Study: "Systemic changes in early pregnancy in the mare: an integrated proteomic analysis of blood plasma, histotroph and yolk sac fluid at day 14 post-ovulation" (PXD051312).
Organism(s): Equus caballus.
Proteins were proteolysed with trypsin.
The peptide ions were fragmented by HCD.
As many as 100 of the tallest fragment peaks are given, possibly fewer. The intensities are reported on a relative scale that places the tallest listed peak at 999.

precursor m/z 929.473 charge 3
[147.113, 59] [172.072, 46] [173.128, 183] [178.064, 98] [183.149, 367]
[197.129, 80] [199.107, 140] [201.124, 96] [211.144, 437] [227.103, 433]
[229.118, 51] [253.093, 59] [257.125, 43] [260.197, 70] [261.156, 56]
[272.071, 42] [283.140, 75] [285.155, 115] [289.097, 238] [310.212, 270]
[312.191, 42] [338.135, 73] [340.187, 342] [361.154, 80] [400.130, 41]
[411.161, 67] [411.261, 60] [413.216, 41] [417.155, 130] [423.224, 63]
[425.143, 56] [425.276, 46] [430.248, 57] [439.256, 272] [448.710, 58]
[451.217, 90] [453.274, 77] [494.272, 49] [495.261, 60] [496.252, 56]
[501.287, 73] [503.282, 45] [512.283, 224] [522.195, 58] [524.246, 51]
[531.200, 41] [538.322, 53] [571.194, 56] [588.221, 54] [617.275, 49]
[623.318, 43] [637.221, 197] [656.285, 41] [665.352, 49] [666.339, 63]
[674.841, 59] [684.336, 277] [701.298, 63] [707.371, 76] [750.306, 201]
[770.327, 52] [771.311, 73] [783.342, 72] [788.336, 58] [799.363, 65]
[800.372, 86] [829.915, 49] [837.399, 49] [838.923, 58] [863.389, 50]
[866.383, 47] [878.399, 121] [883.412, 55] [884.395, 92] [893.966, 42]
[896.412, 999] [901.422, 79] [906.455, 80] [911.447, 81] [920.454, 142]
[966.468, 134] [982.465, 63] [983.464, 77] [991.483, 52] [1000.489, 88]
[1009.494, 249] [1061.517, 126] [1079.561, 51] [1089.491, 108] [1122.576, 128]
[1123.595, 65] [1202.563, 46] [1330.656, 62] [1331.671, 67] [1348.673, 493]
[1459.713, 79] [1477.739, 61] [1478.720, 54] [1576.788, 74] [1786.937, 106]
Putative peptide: SIC[Carbamidomethyl]QQNGIVPIVEPEILPDGDHDLK (prob. 99%)
Chemical formula: C121H196N32O41S | Calculated monoisotopic mass: 2785.3956 Da | Share of listed intensity explained: 72% | Specificity: one end was not made by the enzyme
Peak labels:
ion	m/z
y1	147.11
int(NG)	172.07
a2	173.13
int(PI-28)	183.15
int(VP)	197.13
int(EP-28)	199.11
b2	201.12
int(PI)	211.14
int(EP)	227.10
int(VE)	229.12
int(DH)	253.09
int(QQ)	257.13
y2	260.20
int(NGI)	285.16
int(C[Carbamidomethyl]Q)	289.10
int(IVP)	310.21
int(PEI)	340.19
b3	361.15
int(QNGI)	413.22
int(C[Carbamidomethyl]QQ)	417.16
int(DGDH)	425.14
int(PIVE)	439.26
y8^2+	448.71
int(PEIL)	453.27
y4-18	494.27
y4-17	495.26
y9-18^2+	496.25
y4	512.28
int(PDGDH)	522.20
int(C[Carbamidomethyl]QQN)	531.20
b5	617.28
int(PDGDHD)	637.22
int(PIVEPE)	665.35
y12^2+	674.84
y6	684.34
b7-18	770.33
b7-17	771.31
b7	788.34
y7	799.36
y8-18	878.40
b8-18	883.41
b8-17	884.40
y16^2+	893.97
y8	896.41
b8	901.42
b9-17	983.46
y9-18	991.48
b9	1000.49
y9	1009.49
y10	1122.58
y12-18	1330.66
y12-18 13C	1331.67
y12	1348.67
y13-18	1459.71
y14	1576.79
y16	1786.94